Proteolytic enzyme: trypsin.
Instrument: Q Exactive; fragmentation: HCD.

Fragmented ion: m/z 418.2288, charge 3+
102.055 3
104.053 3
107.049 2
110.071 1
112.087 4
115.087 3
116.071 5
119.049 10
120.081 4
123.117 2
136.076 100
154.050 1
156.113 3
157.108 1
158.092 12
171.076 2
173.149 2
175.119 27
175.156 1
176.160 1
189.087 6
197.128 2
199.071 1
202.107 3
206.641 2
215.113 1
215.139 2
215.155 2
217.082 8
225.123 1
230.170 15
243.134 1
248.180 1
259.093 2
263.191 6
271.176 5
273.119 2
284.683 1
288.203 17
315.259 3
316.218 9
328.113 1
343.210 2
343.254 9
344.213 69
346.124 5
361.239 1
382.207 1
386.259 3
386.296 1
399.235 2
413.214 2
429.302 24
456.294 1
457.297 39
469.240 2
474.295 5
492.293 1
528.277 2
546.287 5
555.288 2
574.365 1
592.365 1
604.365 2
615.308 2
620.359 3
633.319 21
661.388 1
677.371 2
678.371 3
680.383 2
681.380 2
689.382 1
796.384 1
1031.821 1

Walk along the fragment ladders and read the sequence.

The precursor is at m/z 418.2288, its charge is 3+, and its neutral mass is 1251.665 Da.

y ladder from the C-terminus, baseline water + proton = 19.018:
y1 175.119: +156.101 = R
y2 288.203: +113.084 = L/I
y4 546.287: +258.084 = maybe E + E
y5 633.319: +87.032 = S
y6 796.384: +163.065 = Y
From the last y ion to the intact peptide (MH+): 456.29 = a gap that may be A + R, or L/I + N, or Q + V, after taking off the terminal +229.16 (this step gives no order)

b-ion series, N-terminus onward, starting at 1.007 (a proton):
b1 344.213: +343.206 = N with the terminal +229.16
b2 457.297: +113.084 = L/I
b3 620.359: +163.062 = Y

Result: (+229.16)-NLYS<258.084>LR, incomplete where a mass is shown. Mass does not tell L from I, so L stands for either.

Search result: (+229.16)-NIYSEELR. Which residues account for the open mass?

Gap 258.084 -> EE (258.085)
Peptide mass: 1251.666 Da (calculated).

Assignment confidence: confident
Peak identities: 175.119 is y1, 288.203 is y2, 546.287 is y4, 633.319 is y5, 796.384 is y6, 344.213 is b1, 457.297 is b2, 620.359 is b3, 157.108 is y1-H2O, 158.092 is y1-NH3, 271.176 is y2-NH3, 399.235 is y3-H2O, 528.277 is y4-H2O, 615.308 is y5-H2O, 689.382 is b4-H2O, 316.218 is a1, 429.302 is a2, 592.365 is a3, 189.087 is SE-CO internal, 199.071 is SE-H2O internal, 215.139 is EL-CO internal, 217.082 is SE internal, 225.123 is EL-H2O internal, 243.134 is EL internal, 259.093 is EE internal, 328.113 is SEE-H2O internal, 346.124 is SEE internal, 102.055 is imm. E, 112.087 is imm. R-NH3, 136.076 is imm. Y, 230.170 is cleaved tag